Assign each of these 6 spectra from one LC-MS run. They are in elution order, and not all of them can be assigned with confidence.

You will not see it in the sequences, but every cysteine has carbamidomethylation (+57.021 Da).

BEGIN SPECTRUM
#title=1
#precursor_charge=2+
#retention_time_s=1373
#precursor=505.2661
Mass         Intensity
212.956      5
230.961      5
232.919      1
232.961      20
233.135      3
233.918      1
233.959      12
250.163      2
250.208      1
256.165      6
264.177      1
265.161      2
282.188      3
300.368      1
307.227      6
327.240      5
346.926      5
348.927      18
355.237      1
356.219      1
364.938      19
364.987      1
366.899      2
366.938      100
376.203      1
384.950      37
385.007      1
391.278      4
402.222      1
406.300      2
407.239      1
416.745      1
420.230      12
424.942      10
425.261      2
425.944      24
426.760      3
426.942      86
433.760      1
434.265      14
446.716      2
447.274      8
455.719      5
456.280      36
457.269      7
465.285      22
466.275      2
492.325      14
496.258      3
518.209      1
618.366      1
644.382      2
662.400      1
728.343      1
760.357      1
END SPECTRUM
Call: no reliable match
Precursor neutral mass: 1008.518 Da

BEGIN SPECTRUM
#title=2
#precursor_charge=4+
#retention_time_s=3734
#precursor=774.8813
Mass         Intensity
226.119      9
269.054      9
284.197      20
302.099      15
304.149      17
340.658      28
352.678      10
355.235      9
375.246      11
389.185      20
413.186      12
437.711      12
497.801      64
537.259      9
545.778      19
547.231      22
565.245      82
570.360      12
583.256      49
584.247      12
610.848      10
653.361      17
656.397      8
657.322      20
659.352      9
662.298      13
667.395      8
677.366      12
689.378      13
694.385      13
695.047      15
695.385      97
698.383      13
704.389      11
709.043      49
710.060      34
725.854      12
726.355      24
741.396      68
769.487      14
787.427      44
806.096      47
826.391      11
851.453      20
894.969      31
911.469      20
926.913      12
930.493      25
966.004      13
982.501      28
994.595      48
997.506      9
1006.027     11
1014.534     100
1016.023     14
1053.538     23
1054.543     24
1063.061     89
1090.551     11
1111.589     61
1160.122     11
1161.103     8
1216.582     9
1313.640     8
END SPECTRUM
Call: ST(ph)PPSMPPPPPAASQGATR(+6)PPSFTPHTHR(+6)
Chance of being right: 50%
Other possibilities: S(ph)TPPSMPPPPPAASQGATR(+6)PPSFTPHTHR(+6), probability 25%; STPPS(ph)MPPPPPAASQGATR(+6)PPSFTPHTHR(+6), probability 10%
Precursor neutral mass: 3095.496 Da
Ion assignments for the leading candidate: {"b2": 269.054, "PPSM internal": 413.186, "b6-H3PO4": 583.256, "y5": 653.361, "y20+++": 709.043, "y21+++": 741.396, "y14++": 787.427, "y23+++": 806.096, "y15++": 851.453, "y16++": 894.969, "y17++": 930.493, "y18++": 966.004, "y19++": 1014.534, "y20-NH3++": 1054.543, "y20++": 1063.061, "y21++": 1111.589, "y22++": 1160.122}

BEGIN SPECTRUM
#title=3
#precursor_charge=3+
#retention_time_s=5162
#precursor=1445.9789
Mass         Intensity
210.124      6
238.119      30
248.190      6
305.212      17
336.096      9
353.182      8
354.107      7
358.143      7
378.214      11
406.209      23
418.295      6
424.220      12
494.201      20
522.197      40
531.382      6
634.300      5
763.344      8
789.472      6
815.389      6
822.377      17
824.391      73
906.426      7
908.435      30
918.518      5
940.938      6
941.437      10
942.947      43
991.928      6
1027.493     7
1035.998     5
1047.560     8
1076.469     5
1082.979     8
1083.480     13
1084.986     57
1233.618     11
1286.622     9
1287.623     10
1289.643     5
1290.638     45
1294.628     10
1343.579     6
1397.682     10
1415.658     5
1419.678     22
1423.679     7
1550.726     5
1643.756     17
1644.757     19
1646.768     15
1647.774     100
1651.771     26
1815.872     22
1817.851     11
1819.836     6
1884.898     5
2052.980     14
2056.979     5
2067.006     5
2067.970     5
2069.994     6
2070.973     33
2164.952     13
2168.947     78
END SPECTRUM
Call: not identified
Precursor neutral mass: 4334.915 Da

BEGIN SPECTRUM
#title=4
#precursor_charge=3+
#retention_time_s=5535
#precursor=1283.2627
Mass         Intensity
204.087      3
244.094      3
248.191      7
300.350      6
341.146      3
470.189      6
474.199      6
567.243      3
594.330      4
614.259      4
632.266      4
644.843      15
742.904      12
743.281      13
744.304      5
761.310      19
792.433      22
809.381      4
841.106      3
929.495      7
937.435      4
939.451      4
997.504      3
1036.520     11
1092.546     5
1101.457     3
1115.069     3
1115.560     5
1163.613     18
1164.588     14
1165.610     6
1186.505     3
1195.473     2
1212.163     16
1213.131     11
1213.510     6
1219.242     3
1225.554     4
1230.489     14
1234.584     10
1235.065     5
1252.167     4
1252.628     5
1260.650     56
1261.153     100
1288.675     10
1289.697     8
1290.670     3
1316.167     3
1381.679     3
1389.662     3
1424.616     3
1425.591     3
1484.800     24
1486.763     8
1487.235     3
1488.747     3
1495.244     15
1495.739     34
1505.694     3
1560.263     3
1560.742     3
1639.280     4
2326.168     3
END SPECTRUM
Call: AS(ph)FGEGTEPDQEPPPPYQEQVPVPVYHPTPSQTR(+6)
Chance of being right: 75%
Other possibilities: ASFGEGT(ph)EPDQEPPPPYQEQVPVPVYHPTPSQTR(+6), probability 15%
Precursor neutral mass: 3846.766 Da
Ion assignments for the leading candidate: {"DQ internal": 244.094, "PDQ internal": 341.146, "EPDQ internal": 470.189, "b5-H3PO4": 474.199, "PDQEP internal": 567.243, "y5": 594.330, "b7-H3PO4": 632.266, "y11++": 644.843, "y13++": 742.904, "b8-H3PO4": 761.310, "y7": 792.433, "y8": 929.495, "y9": 1092.546, "b11-H3PO4": 1101.457, "y19++": 1115.069, "y20++": 1163.613, "b12-H3PO4": 1230.489, "y22++": 1260.650, "y22++ M+1": 1261.153, "y11": 1288.675, "y23-H2O++": 1316.167, "b14-H3PO4": 1424.616, "y13": 1484.800, "y26++": 1495.244, "y26++ M+1": 1495.739, "y20": 2326.168}

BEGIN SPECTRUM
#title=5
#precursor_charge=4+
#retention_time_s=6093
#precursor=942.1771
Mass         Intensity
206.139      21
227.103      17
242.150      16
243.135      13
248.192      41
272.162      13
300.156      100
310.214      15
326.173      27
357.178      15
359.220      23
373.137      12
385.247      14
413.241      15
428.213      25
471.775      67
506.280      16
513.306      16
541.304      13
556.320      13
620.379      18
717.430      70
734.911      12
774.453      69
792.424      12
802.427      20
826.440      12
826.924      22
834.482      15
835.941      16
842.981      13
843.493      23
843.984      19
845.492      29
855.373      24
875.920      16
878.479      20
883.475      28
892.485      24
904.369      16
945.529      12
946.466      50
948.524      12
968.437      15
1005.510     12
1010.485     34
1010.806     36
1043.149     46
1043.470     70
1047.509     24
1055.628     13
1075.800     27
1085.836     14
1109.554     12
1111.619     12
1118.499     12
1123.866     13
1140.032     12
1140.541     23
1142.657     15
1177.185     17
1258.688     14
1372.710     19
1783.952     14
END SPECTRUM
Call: IGELGAPEVWGLS(ph)PK(+4)NPEPDS(ph)DEHTPVEDEEPK(+4)
Chance of being right: 75%
Other possibilities: IGELGAPEVWGLS(ph)PK(+4)NPEPDSDEHT(ph)PVEDEEPK(+4), probability 15%
Precursor neutral mass: 3764.679 Da
Ion assignments for the leading candidate: {"LGA internal": 242.150, "y2": 248.192, "a3": 272.162, "b3": 300.156, "PEV internal": 326.173, "GELG internal": 357.178, "y3-H2O": 359.220, "a4": 385.247, "b4": 413.241, "y4": 506.280, "a6": 513.306, "b6": 541.304, "y15-H3PO4++": 855.373, "y15++": 904.369, "y8": 946.466, "y17-H3PO4++": 968.437, "y9": 1047.509, "y27+++": 1075.800, "b11": 1109.554, "y29+++": 1118.499, "y20-H3PO4++": 1140.032, "y20-H3PO4++ M+1": 1140.541}

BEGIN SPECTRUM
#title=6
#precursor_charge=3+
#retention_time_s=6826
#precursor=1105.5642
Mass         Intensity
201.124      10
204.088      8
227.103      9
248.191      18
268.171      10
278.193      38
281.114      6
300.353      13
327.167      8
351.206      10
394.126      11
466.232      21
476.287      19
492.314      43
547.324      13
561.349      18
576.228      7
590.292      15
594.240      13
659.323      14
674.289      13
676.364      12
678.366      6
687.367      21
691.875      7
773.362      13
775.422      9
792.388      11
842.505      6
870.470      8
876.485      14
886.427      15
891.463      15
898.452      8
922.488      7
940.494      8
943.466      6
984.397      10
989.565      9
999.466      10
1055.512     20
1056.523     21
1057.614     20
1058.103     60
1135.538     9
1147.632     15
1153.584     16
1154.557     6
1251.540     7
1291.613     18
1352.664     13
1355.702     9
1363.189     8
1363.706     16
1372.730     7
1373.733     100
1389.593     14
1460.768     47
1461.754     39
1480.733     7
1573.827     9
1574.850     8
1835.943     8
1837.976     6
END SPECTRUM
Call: K(+4)YT(ph)LPPGVDPTQVSSSLSPEGTLTVEAPMPK(+4)
Chance of being right: 95%
Chemical formula: C143H225[2H]8N34O51PS | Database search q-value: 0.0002 | Precursor neutral mass: 3313.671 Da
Ion assignments: {"SL internal": 201.124, "PE internal": 227.103, "y2": 248.191, "PTQ internal": 327.167, "PPGVD internal": 466.232, "y4": 476.287, "b4-H3PO4": 492.314, "y5": 547.324, "b4": 590.292, "y6": 676.364, "y13-H2O++": 678.366, "y13++": 687.367, "b13-H3PO4++": 691.875, "y7": 775.422, "b8-H3PO4": 842.505, "y8": 876.485, "b8-H2O": 922.488, "b8": 940.494, "y9": 989.565, "b9": 1055.512, "b9 M+1": 1056.523, "b10-NH3": 1135.538, "y11": 1147.632, "b22-H2O++": 1154.557, "y13-H2O": 1355.702, "y27++": 1363.189, "y13": 1373.733, "y14": 1460.768, "b13": 1480.733, "y15": 1573.827}

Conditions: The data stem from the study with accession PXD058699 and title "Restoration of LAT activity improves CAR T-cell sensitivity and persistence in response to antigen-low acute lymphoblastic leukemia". The specimen is from Homo sapiens. Experimental condition: strain: Jurkat (CD22BBz CAR clone) co-incubated with NALM6; material: cells; time: 15 min co-incubation; extract: phosphopeptides (TiO2 and Fe-NTA enrichment); fraction: high pH fraction 11. Protease used: trypsin. The measurements used Q Exactive HF-X as the mass spectrometer and HCD for fragmentation.